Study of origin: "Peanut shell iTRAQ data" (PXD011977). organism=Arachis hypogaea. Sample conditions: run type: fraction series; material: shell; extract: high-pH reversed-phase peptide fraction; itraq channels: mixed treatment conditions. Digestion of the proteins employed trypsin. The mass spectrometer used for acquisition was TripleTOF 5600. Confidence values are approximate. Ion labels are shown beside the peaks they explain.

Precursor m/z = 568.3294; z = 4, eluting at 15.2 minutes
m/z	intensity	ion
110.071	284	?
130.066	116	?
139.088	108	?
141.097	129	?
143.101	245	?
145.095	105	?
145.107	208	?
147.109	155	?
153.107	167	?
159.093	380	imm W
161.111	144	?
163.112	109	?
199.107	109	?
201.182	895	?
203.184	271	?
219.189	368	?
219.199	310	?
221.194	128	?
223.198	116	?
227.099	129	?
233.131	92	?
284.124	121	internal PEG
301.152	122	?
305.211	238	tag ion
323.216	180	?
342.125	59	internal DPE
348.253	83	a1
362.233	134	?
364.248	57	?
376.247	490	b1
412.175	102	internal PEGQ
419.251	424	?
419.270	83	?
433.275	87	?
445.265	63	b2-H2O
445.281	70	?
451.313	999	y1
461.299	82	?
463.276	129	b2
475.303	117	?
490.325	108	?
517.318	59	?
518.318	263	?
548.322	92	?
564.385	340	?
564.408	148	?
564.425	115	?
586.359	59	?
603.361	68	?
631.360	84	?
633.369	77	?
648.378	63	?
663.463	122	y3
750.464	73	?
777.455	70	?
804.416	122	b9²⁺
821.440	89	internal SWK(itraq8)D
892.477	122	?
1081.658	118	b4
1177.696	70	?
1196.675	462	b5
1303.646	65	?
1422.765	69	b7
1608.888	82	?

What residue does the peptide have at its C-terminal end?
Lysine (K)

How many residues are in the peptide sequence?
The peptide is 12 residues long.

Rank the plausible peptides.
(itraq8)-ASWK(itraq8)DPEGQVIK(itraq8) [0.99]

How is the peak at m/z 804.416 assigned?
For m/z 804.416, the assignment is b9²⁺: the first 9 residues (ASWKDPEGQ), charge 2+.

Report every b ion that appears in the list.
b1, b2, b4, b5, b7 and b9.